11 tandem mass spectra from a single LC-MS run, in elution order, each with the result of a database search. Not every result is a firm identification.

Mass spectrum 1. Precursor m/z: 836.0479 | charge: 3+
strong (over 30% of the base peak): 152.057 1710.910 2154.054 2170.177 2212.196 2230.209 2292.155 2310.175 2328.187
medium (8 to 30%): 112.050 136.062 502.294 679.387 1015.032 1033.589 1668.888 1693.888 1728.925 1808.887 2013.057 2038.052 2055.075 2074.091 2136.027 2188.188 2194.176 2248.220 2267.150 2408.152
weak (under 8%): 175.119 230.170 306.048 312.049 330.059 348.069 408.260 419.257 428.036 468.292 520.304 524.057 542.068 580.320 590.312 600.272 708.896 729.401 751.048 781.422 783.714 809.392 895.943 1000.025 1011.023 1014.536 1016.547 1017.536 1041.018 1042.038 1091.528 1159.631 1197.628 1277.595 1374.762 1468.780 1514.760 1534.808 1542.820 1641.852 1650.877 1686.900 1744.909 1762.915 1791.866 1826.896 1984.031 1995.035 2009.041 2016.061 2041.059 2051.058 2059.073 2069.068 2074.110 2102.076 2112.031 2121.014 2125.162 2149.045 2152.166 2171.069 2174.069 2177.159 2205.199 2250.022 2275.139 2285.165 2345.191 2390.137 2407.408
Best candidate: (tmtpro)-GGT(ph)PAGS(ph)TRGS(ph)PTRPNPPVR
Confidence: 80%
Ions assigned: 502.29 = b3-H3PO4; 1808.89 = y17-H3PO4; 1033.59 = y9; 679.39 = y6; 175.12 = y1; 468.29 = y4; 1514.76 = y13; 600.27 = b3; 708.90 = y13-H3PO4++; 419.26 = b2; 580.32 = y11-H3PO4++; 1159.63 = y11-H3PO4

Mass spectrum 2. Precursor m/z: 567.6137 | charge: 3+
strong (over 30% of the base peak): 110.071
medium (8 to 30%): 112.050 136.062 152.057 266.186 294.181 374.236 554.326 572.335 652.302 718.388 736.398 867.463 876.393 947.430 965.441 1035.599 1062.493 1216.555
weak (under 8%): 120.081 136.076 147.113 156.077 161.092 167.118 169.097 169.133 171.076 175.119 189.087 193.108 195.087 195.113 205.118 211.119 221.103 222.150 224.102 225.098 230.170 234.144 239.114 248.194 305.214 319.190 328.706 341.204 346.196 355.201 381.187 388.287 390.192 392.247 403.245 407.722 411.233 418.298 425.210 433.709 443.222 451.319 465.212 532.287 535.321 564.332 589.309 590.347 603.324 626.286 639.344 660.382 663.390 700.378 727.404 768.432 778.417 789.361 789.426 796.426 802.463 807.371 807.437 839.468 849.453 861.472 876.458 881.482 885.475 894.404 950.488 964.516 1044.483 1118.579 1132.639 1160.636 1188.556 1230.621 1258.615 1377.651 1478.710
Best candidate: (tmtpro)-S(ph)PTHSAPPVHTSV
Confidence: 80%
Lower-ranked matches: (tmtpro)-SPT(ph)HSAPPVHTSV - 20%
Organism: Rattus norvegicus
Ions assigned (first sequence): 110.07 = imm(H); 965.44 = b6; 736.40 = y7; 947.43 = b6-H2O; 867.46 = b6-H3PO4; 294.18 = internal PPV; 652.30 = b3-H2O; 718.39 = y7-H2O; 572.34 = b3-H3PO4; 1062.49 = b7; 876.39 = b5-H2O; 796.43 = b5-H3PO4; 239.11 = internal TH; 355.20 = b4-H3PO4++; 1160.64 = b9-H3PO4; 1258.62 = b9; 425.21 = y4-H2O; 189.09 = internal TS; 964.52 = b7-H3PO4; 894.40 = b5; 1230.62 = a9; 807.37 = b4; 443.22 = y4; 205.12 = y2; 876.46 = y9-H2O; 195.11 = internal PP; 305.21 = whole tag; 789.36 = b4-H2O; 161.09 = internal TS-CO; 1044.48 = b7-H2O; 221.10 = internal TH-H2O; 1377.65 = b10-H2O; 1478.71 = b11-H2O; 225.10 = internal HS; 532.29 = internal PPVHT; 167.12 = internal PP-CO; 807.44 = y8; 211.12 = internal TH-CO; 171.08 = internal TS-H2O; 639.34 = y6; 789.43 = y8-H2O; 169.10 = internal AP

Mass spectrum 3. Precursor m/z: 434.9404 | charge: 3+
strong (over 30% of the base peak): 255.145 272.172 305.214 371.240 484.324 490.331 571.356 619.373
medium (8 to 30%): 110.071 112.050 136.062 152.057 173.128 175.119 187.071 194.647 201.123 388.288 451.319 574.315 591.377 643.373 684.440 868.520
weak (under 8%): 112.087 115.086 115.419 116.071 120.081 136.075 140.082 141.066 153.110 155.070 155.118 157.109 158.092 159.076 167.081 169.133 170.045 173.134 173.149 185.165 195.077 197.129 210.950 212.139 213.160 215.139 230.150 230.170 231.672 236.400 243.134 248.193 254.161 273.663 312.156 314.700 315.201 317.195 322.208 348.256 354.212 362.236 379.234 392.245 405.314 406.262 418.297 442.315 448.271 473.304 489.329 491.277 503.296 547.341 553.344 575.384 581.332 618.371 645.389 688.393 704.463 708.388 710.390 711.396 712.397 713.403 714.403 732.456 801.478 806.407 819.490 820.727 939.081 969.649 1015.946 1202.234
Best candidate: K(tmtpro)GELSIVPR
Confidence: 90%
Lower-ranked matches: (tmtpro)-KGELSIVPR - 5%
Bond coverage: 7 of 8
Order taken from the database: K1-G2
Ions assigned (first sequence): 571.36 = y5; 619.37 = b3; 371.24 = y3; 255.15 = y2-NH3; 305.21 = whole tag; 484.32 = y4; 272.17 = y2; 490.33 = b2; 173.13 = internal LS-CO; 175.12 = y1; 684.44 = y6; 591.38 = a3; 201.12 = internal LS; 187.07 = internal GE; 801.48 = b5-H2O; 197.13 = internal VP; 354.21 = y3-NH3; 158.09 = y1-NH3; 169.13 = internal VP-CO; 704.46 = a4; 405.31 = a1; 473.30 = b2-NH3; 732.46 = b4; 213.16 = internal IV; 185.17 = internal IV-CO; 157.11 = y1-H2O; 112.09 = imm(R-NH3); 159.08 = internal GE-CO; 215.14 = internal EL-CO; 254.16 = y2-H2O; 553.34 = y5-H2O; 243.13 = internal EL; 819.49 = b5

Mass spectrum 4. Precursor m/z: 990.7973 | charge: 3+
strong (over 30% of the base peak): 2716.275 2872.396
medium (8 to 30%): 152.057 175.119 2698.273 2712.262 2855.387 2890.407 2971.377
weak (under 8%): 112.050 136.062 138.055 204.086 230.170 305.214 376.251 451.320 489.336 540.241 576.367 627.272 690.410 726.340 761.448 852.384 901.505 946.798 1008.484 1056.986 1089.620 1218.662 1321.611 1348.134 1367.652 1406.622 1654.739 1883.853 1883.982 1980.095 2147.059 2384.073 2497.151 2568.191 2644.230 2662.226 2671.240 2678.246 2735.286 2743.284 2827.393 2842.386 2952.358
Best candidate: (tmtpro)-ALSNATGAVESTSQAGDRGS(ph)VSSYDR
Confidence: 80%
Lower-ranked matches: (tmtpro)-ALSNATGAVES(ph)TSQAGDRGSVSSYDR - 10%; (tmtpro)-ALSNATGAVESTS(ph)QAGDRGSVSSYDR - 5%
Organism: Rattus norvegicus
Ions assigned (first sequence): 2698.27 = b25-H3PO4; 175.12 = y1; 2147.06 = b20-H3PO4; 376.25 = b1; 2497.15 = y25-H3PO4; 901.51 = b7-H2O; 1008.48 = y9-H3PO4; 726.34 = y6; 761.45 = b5; 1654.74 = y16-H3PO4; 489.34 = b2; 627.27 = y5; 2384.07 = y24-H3PO4; 852.38 = y8-H3PO4; 1089.62 = b9; 305.21 = whole tag; 1218.66 = b10; 690.41 = b4; 576.37 = b3; 540.24 = y4

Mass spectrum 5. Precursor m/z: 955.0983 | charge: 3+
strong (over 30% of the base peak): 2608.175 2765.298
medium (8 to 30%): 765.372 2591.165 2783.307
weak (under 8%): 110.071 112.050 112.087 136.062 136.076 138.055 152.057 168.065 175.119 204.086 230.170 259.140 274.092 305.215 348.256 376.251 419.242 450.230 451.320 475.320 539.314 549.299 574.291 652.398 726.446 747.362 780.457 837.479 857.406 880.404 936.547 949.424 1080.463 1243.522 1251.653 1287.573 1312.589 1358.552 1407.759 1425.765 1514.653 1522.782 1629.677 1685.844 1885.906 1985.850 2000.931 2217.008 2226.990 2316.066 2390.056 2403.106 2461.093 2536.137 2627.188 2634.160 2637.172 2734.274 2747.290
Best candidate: (tmtpro)-AYLQGVAEDRDYMS(ph)DSEVSSTR
Confidence: 99%
Bond coverage: 15 of 21
Organism: Rattus norvegicus
Order taken from the database: A7-D9, M13-S14, S16-E17, S19-T21
Ions assigned: 2591.17 = b21-H3PO4; 765.37 = y7; 1514.65 = y13-H3PO4; 2000.93 = b15-H3PO4; 1243.52 = y11-H3PO4; 175.12 = y1; 1629.68 = y14-H3PO4; 2217.01 = b17-H3PO4; 376.25 = b1; 549.30 = y5; 1522.78 = b11; 2390.06 = y21-H3PO4; 837.48 = b5; 539.31 = b2; 780.46 = b4; 880.40 = y8; 949.42 = parent-NH3+++; 1885.91 = b14-H3PO4; 1358.55 = y12-H3PO4; 1985.85 = y18-H3PO4; 936.55 = b6; 1685.84 = b12; 1251.65 = b9; 136.08 = imm(Y); 450.23 = y4; 747.36 = y7-H2O; 652.40 = b3; 2226.99 = y20-H3PO4; 1080.46 = y10-H3PO4; 2316.07 = b18-H3PO4; 305.22 = whole tag; 2403.11 = b19-H3PO4; 1407.76 = b10; 259.14 = y2-NH3; 348.26 = a1; 112.09 = imm(R-NH3)

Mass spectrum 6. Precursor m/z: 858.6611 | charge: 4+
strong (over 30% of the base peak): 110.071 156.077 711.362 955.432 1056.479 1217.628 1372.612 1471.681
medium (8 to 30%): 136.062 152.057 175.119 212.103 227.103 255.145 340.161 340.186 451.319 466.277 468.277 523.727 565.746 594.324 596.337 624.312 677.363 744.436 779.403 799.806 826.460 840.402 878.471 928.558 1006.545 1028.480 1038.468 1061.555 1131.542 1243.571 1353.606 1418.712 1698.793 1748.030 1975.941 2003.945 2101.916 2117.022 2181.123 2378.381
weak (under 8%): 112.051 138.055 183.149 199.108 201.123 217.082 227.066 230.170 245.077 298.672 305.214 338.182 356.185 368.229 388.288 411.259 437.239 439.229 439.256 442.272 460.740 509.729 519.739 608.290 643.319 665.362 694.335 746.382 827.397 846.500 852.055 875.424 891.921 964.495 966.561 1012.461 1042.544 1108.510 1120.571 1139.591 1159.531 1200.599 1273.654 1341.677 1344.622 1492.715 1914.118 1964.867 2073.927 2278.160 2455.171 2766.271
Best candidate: (tmtpro)-HT(ph)AVLVDGMLYS(ph)GTMNNFLGSEPILMR with an M+1 precursor
Confidence: 15%
Lower-ranked matches: (tmtpro)-HT(ph)AVLVDGMLY(ph)SGTMNNFLGSEPILMR with an M+1 precursor - 10%; (tmtpro)-FFAC(cam)APNY(ph)SYAALC(cam)EC(cam)LRRVFIYR - 10%
Ions assigned (first sequence): 110.07 = imm(H); 955.43 = b14++; 711.36 = b10++; 175.12 = y1; 827.40 = b12-H3PO4++; 1159.53 = b18-H3PO4++; 305.21 = whole tag; 442.27 = b1; 1120.57 = b7

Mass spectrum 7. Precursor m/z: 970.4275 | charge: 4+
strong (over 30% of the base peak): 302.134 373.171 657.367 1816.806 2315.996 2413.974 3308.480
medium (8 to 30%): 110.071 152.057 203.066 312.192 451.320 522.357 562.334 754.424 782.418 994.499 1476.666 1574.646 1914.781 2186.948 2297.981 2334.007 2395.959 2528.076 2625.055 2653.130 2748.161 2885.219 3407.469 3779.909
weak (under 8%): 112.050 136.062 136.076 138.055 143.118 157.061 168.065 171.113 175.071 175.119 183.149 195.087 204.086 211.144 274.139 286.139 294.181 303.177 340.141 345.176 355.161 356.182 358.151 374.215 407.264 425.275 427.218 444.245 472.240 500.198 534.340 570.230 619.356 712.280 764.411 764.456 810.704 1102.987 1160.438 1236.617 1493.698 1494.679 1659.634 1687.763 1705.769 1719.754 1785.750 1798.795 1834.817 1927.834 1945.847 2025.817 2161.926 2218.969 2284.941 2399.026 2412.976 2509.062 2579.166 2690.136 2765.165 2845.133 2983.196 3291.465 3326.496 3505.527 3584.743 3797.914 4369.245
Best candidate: (tmtpro)-N(deam)SVYTEPGDSC(cam)VDMETDPSEGPGPGDPAGGGTPPAR
Confidence: 55%
Lower-ranked matches: (tmtpro)-LFNNSRC(cam)DPAC(cam)SSPAC(cam)LYDNFDC(cam)YSGGRDR - 15%
Ions assigned (first sequence): 175.12 = y1; 2284.94 = b18-H2O; 136.08 = imm(Y); 2765.17 = y29-H2O

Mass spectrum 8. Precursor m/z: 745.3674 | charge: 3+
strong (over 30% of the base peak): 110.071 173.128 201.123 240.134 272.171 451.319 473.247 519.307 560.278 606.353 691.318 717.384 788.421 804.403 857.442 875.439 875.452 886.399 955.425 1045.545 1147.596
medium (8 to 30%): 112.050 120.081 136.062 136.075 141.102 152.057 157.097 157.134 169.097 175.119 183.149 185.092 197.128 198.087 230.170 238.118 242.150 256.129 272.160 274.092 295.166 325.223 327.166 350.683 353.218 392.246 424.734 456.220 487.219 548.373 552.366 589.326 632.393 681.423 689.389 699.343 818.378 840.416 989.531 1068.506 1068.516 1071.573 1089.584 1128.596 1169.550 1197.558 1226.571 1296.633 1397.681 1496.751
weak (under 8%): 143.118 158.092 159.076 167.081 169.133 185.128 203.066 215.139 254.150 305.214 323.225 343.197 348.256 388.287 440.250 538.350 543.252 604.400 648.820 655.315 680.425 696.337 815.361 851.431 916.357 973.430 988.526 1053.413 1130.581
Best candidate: (tmtpro)-SQS(ph)QASLTGLALMSPSNR with an M+2 precursor
Confidence: 85%
Bond coverage: 12 of 17
Order taken from the database: Q2-Q4, L7-T8, P15-N17
Ions assigned: 875.44 = y8; 804.40 = y7; 955.43 = b6-H2O; 560.28 = y5; 691.32 = y6; 717.38 = b4-H3PO4; 173.13 = internal SL-CO; 1045.55 = y10; 886.40 = b5; 473.25 = y4; 788.42 = b5-H3PO4; 201.12 = internal SL; 875.45 = b6-H3PO4; 175.12 = y1; 1226.57 = b9-H2O; 185.09 = internal SP; 456.22 = y4-NH3; 1089.58 = b8-H3PO4; 157.10 = internal SP-CO; 1068.51 = b7-H2O; 589.33 = b3-H3PO4; 1169.55 = b8-H2O; 272.16 = internal ASL; 989.53 = y9 iso1; 157.13 = internal LA-CO; 242.15 = internal GLA; 197.13 = internal LT-H2O; 392.25 = b1; 215.14 = internal LT; 305.21 = whole tag; 254.15 = internal ASL-H2O; 988.53 = y9; 973.43 = b6; 343.20 = internal TGLA; 185.13 = internal LA; 159.08 = internal AS; 167.08 = internal SP-H2O; 158.09 = y1-NH3; 543.25 = y5-NH3; 815.36 = b4

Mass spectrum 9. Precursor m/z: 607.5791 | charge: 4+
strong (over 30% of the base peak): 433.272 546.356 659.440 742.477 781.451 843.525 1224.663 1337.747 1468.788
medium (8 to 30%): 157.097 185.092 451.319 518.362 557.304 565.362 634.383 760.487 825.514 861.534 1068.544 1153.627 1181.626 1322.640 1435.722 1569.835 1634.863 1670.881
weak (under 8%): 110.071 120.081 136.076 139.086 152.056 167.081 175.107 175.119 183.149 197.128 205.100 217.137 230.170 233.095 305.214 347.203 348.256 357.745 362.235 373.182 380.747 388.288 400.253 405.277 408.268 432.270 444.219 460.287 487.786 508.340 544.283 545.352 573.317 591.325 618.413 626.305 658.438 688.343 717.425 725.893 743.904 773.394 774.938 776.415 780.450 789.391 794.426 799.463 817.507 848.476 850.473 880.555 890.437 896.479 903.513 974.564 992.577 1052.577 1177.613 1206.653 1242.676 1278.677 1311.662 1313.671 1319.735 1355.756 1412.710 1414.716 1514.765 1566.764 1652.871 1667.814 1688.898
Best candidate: (tmtpro)-GAILTTMLATRN(deam)FS(ph)GGK(tmtpro)
Confidence: 90%
Bond coverage: 15 of 16
Organism: Rattus norvegicus
Order taken from the database: T10-R11
Ions assigned: 546.36 = b3; 1337.75 = y10-H3PO4; 1224.66 = y9-H3PO4; 433.27 = b2; 659.44 = b4; 1468.79 = y11-H3PO4; 742.48 = b5-H2O; 843.53 = b6-H2O; 781.45 = y5-H3PO4; 1569.84 = y12-H3PO4; 1153.63 = y8-H3PO4; 1670.88 = y13-H3PO4; 760.49 = b5; 565.36 = y3; 1322.64 = y9; 1435.72 = y10; 861.53 = b6; 634.38 = y4-H3PO4; 451.32 = y1; 518.36 = a3; 444.22 = internal ATRN(deam); 896.48 = y6-H3PO4; 120.08 = imm(F); 205.10 = internal TM-CO; 1566.76 = y11; 774.94 = b12++; 405.28 = a2; 508.34 = y2; 305.21 = whole tag; 362.24 = b1; 626.31 = y8++; 233.10 = internal TM; 1667.81 = y12; 992.58 = b7; 373.18 = internal TRN(deam); 848.48 = b13++; 717.43 = b11++; 974.56 = b7-H2O; 1052.58 = y7-H3PO4

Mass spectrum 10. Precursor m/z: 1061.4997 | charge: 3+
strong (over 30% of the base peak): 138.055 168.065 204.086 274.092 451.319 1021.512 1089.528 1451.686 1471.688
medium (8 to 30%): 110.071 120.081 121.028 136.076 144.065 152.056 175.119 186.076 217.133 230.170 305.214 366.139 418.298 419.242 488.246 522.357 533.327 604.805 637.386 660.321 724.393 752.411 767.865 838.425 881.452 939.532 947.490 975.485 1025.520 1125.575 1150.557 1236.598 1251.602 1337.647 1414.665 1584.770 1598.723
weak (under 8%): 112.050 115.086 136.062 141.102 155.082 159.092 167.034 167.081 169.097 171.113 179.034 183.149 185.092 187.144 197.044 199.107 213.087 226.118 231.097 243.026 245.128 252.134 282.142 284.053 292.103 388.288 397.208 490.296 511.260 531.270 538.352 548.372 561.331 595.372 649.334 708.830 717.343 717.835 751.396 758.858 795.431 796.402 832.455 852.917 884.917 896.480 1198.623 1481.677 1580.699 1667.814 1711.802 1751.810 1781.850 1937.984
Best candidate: (tmtpro)-LDW(diox)SHNFTNM(ox)LGYTEPQFTELMR
Confidence: 90%
Bond coverage: 19 of 22
Order taken from the database: P16-Q17, T19-E20, L21-M22
Ions assigned: 1021.51 = y8; 1089.53 = b6; 1471.69 = y12; 1451.69 = b9; 1251.60 = y10; 136.08 = imm(Y); 947.49 = a5; 120.08 = imm(F); 1598.72 = b10; 110.07 = imm(H); 1236.60 = b7; 660.32 = b8-H2O++; 1584.77 = y13; 175.12 = y1; 1150.56 = y9; 488.25 = b5++; 838.43 = b4; 305.21 = whole tag; 975.49 = b5; 1337.65 = b8; 1414.67 = y11; 533.33 = b2; 419.24 = y3; 418.30 = b1; 717.84 = b9-NH3++; 884.92 = b12++; 159.09 = imm(W); 1711.80 = b11; 1667.81 = y14-CH4SO; 226.12 = internal PQ; 1580.70 = b10-H2O; 796.40 = y6; 717.34 = b9-H2O++; 649.33 = y5; 751.40 = b3; 1781.85 = y15-CH4SO; 1751.81 = b12-NH3; 231.10 = internal TE; 511.26 = y8++; 171.11 = internal LG; 213.09 = internal TE-H2O

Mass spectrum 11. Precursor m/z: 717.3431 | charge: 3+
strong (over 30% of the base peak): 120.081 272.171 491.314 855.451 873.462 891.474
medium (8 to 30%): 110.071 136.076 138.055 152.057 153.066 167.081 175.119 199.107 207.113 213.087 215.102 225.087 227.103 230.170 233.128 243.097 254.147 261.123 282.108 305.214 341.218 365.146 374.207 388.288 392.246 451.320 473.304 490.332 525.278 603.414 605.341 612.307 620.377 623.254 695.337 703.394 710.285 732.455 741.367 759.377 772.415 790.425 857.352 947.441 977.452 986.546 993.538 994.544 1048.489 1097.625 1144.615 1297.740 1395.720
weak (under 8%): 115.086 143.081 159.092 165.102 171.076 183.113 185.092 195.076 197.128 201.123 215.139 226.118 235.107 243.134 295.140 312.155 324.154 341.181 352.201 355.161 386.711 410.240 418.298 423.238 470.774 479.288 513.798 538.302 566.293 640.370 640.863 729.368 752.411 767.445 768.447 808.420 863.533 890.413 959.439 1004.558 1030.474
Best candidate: (tmtpro)-SVPDSTLASMFSPSS(ph)PR
Confidence: 80%
Lower-ranked matches: (tmtpro)-SVPDSTLASMFSPS(ph)SPR - 15%
Organism: Rattus norvegicus
Ions assigned (first sequence): 120.08 = imm(F); 873.46 = b6-H2O; 491.31 = b2; 891.47 = b6; 272.17 = y2; 703.39 = b4; 759.38 = y7-H3PO4; 207.11 = internal FS-CO; 986.55 = b7-H2O; 977.45 = y9-H3PO4; 612.31 = y6-H3PO4; 305.21 = whole tag; 772.42 = b5-H2O; 1048.49 = y10-H3PO4; 213.09 = internal PD; 392.25 = b1; 790.43 = b5; 623.25 = y5; 473.30 = b2-H2O; 525.28 = y5-H3PO4; 710.29 = y6; 857.35 = y7; 175.12 = y1; 167.08 = internal SP-H2O; 1144.62 = b9-H2O; 235.11 = internal FS; 185.09 = internal SP; 215.14 = internal TL; 890.41 = y8-H3PO4; 1004.56 = b7; 312.16 = internal VPD; 197.13 = internal VP

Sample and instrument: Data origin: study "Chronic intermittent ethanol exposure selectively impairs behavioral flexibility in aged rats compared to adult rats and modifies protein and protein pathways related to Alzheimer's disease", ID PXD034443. The sample derives from Rattus norvegicus. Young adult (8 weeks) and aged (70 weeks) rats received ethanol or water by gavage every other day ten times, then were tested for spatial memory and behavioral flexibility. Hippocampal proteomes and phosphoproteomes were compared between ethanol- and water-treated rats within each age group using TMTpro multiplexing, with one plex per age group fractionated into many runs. Sample conditions: material: hippocampus; time: young adult (8 weeks old at start); extract: phosphopeptide enrichment; tmt mix: ethanol gavage and water gavage rats; fraction: 10. Proteolytic enzyme: trypsin. Measurements were performed with Q Exactive HF as the instrument.